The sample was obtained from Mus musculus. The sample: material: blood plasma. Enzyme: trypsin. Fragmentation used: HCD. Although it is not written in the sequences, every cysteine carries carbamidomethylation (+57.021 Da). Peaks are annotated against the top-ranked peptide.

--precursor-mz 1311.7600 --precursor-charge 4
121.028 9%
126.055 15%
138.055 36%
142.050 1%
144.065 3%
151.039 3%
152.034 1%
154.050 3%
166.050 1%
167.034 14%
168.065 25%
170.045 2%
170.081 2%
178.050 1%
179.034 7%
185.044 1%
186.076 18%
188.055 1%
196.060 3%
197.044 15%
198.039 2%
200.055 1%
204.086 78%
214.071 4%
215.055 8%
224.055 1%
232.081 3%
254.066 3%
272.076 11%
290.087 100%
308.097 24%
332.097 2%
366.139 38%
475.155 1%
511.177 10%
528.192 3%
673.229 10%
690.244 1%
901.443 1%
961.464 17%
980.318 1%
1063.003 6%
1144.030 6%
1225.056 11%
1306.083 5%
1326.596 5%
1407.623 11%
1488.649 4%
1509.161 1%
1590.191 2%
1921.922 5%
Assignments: nothing assigned
Best match: no reliable match